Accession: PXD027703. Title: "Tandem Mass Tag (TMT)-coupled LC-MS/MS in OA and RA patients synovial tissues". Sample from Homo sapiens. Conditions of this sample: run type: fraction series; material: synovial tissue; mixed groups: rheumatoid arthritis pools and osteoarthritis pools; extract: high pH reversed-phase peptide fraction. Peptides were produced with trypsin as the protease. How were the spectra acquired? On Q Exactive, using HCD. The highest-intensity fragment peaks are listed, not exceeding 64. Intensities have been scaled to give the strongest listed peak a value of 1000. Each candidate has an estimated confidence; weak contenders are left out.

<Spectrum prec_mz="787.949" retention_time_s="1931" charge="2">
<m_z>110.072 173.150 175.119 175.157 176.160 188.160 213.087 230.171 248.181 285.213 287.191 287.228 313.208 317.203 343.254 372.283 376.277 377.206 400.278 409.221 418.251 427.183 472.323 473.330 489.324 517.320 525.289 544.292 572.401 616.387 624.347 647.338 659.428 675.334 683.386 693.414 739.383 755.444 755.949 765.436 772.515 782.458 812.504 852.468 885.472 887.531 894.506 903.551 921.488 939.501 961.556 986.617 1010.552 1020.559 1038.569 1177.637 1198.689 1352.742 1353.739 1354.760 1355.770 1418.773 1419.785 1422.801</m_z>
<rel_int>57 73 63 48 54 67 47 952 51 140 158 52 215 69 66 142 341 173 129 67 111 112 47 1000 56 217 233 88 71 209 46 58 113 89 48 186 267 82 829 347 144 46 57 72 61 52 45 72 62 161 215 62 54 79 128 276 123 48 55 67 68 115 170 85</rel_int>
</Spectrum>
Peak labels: 376.277 -> y1+, 473.330 -> y2+, 572.401 -> y3+, 659.428 -> y4+, 772.515 -> y5+, 887.531 -> y6+, 986.617 -> y7+, 1198.689 -> y9+, 377.206 -> b1+, 525.289 -> b3-CH4SO+, 739.383 -> b5-CH4SO+, 852.468 -> b6-CH4SO+, 939.501 -> b7-CH4SO+, 1038.569 -> b8-CH4SO+, 755.949 -> prec-CH4SO++, 427.183 -> PDVD internal, 230.171 -> tag ion
Candidate: [TMT6plex]-M[Oxidation]PDVDISVPK[TMT6plex]
Reliability: very high
Modified residues: a TMT 6/10/11-plex tag on the N-terminus, oxidation on M1 and a TMT 6/10/11-plex tag on K10
Theoretical neutral mass: 1573.8791 Da
Matched intensity: 51%
Measured neutral mass: 1573.883 Da
Order taken from the database: P2-D3